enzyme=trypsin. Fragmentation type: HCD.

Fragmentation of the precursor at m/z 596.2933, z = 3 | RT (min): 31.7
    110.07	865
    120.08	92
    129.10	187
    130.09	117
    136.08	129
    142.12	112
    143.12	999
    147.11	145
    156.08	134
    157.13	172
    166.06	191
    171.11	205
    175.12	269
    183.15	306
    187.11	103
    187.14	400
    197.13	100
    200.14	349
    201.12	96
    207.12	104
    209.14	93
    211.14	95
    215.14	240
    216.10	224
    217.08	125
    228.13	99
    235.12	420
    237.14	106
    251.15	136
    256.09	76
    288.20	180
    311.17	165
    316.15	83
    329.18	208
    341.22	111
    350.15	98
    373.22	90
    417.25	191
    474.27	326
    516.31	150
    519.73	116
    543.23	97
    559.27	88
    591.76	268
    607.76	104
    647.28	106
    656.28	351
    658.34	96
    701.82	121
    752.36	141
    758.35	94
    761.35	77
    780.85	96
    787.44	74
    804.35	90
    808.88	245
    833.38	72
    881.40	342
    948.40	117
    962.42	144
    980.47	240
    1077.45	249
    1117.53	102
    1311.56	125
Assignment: GITIN(-nh3)TSHVEYDTPTR
Reliability: favoured
Measured neutral mass: 1785.858 Da
Peaks accounted for:
175.12 → y1
373.22 → y3
474.27 → y4
752.36 → y6
881.40 → y7
980.47 → y8
1117.53 → y9
559.27 → y9^2+
701.82 → y12^2+
758.35 → y13^2+
808.88 → y14^2+
171.11 → b2
143.12 → a2
110.07 → immonium H
136.08 → immonium Y